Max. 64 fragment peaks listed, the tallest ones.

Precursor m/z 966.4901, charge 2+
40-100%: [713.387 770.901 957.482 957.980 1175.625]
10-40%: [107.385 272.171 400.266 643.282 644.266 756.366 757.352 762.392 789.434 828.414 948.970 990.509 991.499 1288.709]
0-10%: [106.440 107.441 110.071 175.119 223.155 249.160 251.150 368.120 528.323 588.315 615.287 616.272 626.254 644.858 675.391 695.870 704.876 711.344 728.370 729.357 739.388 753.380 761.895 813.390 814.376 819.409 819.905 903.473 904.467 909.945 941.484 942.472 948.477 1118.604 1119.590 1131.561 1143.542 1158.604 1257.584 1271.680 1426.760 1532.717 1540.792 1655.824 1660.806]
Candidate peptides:
1) LYDN[Deamidated]HLGKSNNFQKPR	almost certain, 99%
PTMs: deamidation on N4; Molecular formula: C85H130N26O26; Theoretical neutral mass: 1930.9650 Da; Intensity explained: 82%; Cleavages seen: 15 of 15; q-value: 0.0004; Protein: Myosin-6 (MYH6, P13533); Taxon: Homo sapiens; Measured neutral mass: 1930.966 Da; Stretches of unproven order: none
Assignments:
713.387 y12++
957.980 parent-NH3++
957.482 parent-H2O++
1175.625 y10
770.901 y13++
1288.709 y11
990.509 y8
272.171 y2
828.414 y14++
644.266 b5
762.392 y13-NH3++
789.434 y6
757.352 b6
400.266 y3
704.876 y12-NH3++
1118.604 y9
761.895 y13-H2O++
909.945 y15++
1660.806 b14
251.150 internal HL
616.272 a5
1158.604 y10-NH3
819.905 y14-NH3++
1143.542 b10
644.858 y11++
175.119 y1
942.472 b8
729.357 a6
819.409 y14-H2O++
903.473 y7
528.323 y4
110.071 imm(H)
675.391 y5
223.155 internal HL-CO
249.160 a2
814.376 b7
626.254 b5-H2O
588.315 y10++
1257.584 b11
1540.792 y13
1655.824 y14
1271.680 y11-NH3
368.120 internal DN[Deamidated]H
1532.717 b13

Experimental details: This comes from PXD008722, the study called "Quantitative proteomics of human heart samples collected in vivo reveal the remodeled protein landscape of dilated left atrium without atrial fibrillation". The biological source of the sample is Homo sapiens. The sample: material: right atrium biopsy; clinical group: mitral valve regurgitation; fraction: 5. Peptides were generated by digestion with trypsin. Measured on Q Exactive (HCD).